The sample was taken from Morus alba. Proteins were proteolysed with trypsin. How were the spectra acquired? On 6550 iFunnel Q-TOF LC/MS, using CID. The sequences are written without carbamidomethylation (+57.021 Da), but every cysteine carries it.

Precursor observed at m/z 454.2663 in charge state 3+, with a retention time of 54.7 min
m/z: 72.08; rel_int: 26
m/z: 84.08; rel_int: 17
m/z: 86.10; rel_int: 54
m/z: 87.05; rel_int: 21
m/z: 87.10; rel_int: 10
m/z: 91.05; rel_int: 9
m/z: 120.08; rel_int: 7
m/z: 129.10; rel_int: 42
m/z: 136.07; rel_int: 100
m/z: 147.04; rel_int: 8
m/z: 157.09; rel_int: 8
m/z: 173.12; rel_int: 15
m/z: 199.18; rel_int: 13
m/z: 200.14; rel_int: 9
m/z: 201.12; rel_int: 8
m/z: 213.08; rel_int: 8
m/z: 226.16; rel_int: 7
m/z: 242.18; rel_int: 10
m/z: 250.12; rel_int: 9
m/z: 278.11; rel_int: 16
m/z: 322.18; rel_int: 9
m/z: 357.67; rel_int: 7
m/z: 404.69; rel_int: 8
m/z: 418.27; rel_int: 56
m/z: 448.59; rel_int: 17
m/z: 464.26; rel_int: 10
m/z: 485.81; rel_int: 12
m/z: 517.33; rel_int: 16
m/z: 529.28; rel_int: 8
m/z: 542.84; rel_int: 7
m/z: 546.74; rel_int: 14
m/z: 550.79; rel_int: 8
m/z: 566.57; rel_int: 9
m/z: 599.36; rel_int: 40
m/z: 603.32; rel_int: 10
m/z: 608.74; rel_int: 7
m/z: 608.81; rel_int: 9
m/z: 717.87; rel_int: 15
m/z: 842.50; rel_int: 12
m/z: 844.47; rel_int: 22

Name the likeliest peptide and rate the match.
YNIKPDLVSLAK (firm)

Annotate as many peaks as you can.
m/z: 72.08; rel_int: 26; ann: imm(V)
m/z: 84.08; rel_int: 17; ann: n/a
m/z: 86.10; rel_int: 54; ann: imm(L/I)
m/z: 87.05; rel_int: 21; ann: imm(N)
m/z: 87.10; rel_int: 10; ann: imm(L/I) M+1
m/z: 91.05; rel_int: 9; ann: n/a
m/z: 120.08; rel_int: 7; ann: n/a
m/z: 129.10; rel_int: 42; ann: y1-H2O
m/z: 136.07; rel_int: 100; ann: imm(Y)
m/z: 147.04; rel_int: 8; ann: n/a
m/z: 157.09; rel_int: 8; ann: n/a
m/z: 173.12; rel_int: 15; ann: n/a
m/z: 199.18; rel_int: 13; ann: n/a
m/z: 200.14; rel_int: 9; ann: y2-H2O
m/z: 201.12; rel_int: 8; ann: y2-NH3
m/z: 213.08; rel_int: 8; ann: n/a
m/z: 226.16; rel_int: 7; ann: internal KP
m/z: 242.18; rel_int: 10; ann: n/a
m/z: 250.12; rel_int: 9; ann: a2
m/z: 278.11; rel_int: 16; ann: b2
m/z: 322.18; rel_int: 9; ann: n/a
m/z: 357.67; rel_int: 7; ann: n/a
m/z: 404.69; rel_int: 8; ann: n/a
m/z: 418.27; rel_int: 56; ann: y4
m/z: 448.59; rel_int: 17; ann: precursor-NH3+++
m/z: 464.26; rel_int: 10; ann: n/a
m/z: 485.81; rel_int: 12; ann: n/a
m/z: 517.33; rel_int: 16; ann: y5
m/z: 529.28; rel_int: 8; ann: n/a
m/z: 542.84; rel_int: 7; ann: n/a
m/z: 546.74; rel_int: 14; ann: n/a
m/z: 550.79; rel_int: 8; ann: n/a
m/z: 566.57; rel_int: 9; ann: n/a
m/z: 599.36; rel_int: 40; ann: y11++
m/z: 603.32; rel_int: 10; ann: n/a
m/z: 608.74; rel_int: 7; ann: n/a
m/z: 608.81; rel_int: 9; ann: n/a
m/z: 717.87; rel_int: 15; ann: n/a
m/z: 842.50; rel_int: 12; ann: y8
m/z: 844.47; rel_int: 22; ann: n/a

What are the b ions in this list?
b2.

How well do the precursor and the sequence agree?
Error in ppm: +0.6 (calculated m/z 454.2660).

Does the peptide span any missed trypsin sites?
Count: 0.